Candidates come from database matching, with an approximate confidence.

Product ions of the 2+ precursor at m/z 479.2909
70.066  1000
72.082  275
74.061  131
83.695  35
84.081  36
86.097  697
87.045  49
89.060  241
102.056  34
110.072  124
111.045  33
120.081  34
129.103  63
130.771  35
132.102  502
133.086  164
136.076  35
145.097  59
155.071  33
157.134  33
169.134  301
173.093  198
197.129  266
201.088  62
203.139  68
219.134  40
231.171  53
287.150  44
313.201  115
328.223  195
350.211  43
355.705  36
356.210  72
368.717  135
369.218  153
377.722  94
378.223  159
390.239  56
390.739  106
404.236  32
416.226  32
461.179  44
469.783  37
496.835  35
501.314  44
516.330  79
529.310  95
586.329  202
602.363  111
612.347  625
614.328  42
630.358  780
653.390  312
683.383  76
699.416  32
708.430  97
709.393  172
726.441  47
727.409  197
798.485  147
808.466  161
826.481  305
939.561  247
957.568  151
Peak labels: 132.102 is y1 +L, 231.171 is y2 +V, 328.223 is y3 +P, 416.226 is b4, 529.310 is b5 +I, 630.358 is b6 +T, 727.409 is b7 +P, 826.481 is b8 +V, 612.347 is b6-H2O, 808.466 is b8-H2O, 74.061 is a1, 501.314 is a5, 602.363 is a6, 699.416 is a7, 798.485 is a8, 169.134 is int(PV-CO), 197.129 is int(PV), 70.066 is P immonium, 72.082 is V immonium, 86.097 is L/I immonium
Proposed peptide: TRASITPVL
Posterior probability: 99%
PTMs: none | Molecular formula: C42H76N12O13 | Theoretical neutral mass: 956.5655 Da | Precursor mass error: +1.8 ppm | Cleavages seen: 5 of 8 | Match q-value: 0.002 | Protein match: Protein FAM13B (FAM13B, Q9NYF5) | Protein positions: 750-758 | Taxon: Homo sapiens | Observed mass: 956.567 Da

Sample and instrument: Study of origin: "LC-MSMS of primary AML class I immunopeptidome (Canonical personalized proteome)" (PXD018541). The sample originates from Homo sapiens. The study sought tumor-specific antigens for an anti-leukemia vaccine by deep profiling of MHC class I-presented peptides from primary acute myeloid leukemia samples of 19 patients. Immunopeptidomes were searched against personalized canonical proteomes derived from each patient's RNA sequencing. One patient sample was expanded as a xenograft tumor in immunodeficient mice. Experimental condition: material: leukemic blasts; clinical group: acute myeloid leukemia; extract: MHC class I peptides. These are peptides measured without any protease digest. Spectra from Q Exactive HF.